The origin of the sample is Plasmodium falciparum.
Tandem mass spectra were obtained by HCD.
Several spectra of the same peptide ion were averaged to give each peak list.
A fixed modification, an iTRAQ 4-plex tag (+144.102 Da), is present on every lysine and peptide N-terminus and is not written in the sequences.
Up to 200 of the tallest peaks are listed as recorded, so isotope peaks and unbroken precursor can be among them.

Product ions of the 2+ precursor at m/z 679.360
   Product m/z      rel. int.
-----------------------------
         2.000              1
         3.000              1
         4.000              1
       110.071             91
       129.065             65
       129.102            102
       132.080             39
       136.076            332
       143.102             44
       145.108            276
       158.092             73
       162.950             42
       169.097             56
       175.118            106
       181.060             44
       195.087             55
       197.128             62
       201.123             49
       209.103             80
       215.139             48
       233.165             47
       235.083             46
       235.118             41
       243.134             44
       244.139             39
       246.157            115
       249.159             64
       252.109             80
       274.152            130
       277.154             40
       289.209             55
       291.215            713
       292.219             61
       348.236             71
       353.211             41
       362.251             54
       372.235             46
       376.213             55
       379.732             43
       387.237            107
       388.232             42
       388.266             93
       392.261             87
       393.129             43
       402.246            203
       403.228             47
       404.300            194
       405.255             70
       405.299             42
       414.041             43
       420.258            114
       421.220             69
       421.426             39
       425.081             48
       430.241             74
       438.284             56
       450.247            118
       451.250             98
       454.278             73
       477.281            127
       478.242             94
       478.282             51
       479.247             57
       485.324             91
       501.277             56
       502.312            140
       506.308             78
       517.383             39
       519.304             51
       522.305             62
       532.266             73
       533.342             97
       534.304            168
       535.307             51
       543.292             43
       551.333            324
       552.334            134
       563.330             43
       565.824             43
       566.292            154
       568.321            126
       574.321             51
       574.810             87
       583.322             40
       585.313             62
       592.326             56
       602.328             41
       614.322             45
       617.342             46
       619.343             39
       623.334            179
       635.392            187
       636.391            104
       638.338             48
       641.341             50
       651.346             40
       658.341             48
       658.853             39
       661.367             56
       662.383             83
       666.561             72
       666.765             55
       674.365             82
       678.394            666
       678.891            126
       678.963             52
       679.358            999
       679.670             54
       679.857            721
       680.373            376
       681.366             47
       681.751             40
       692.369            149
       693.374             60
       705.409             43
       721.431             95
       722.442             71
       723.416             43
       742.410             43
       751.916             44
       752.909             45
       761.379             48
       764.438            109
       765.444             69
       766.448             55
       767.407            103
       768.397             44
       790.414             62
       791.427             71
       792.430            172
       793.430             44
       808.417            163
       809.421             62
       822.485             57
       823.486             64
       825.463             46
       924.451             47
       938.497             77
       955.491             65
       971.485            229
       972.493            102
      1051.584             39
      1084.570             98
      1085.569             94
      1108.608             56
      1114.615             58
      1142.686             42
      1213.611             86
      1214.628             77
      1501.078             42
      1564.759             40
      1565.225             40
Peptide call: EIYELYVER, 0.99
Modified residues: only the fixed ones | Formula: C60[13C]3H96N13[15N]O19 | Theoretical neutral mass: 1356.7047 Da
Marked peaks: y1 at 175.118, y3 at 403.228, y4 at 566.292, y6 at 808.417, y7 at 971.485, y8 at 1084.570, b1 at 274.152, b2 at 387.237, b5 at 792.430, b6 at 955.491, y1-NH3 at 158.092, y5-H2O at 661.367, y6-H2O at 790.414, a1 at 246.157, a3 at 522.305, a5 at 764.438, p²⁺ at 679.358, immonium Y at 136.076, whole tag at 145.108, p²⁺ M+1 at 679.857, a5 M+1 at 765.444, a5 M+2 at 766.448, b5 M+1 at 793.430, y6 M+1 at 809.421, y7 M+1 at 972.493, y8 M+1 at 1085.569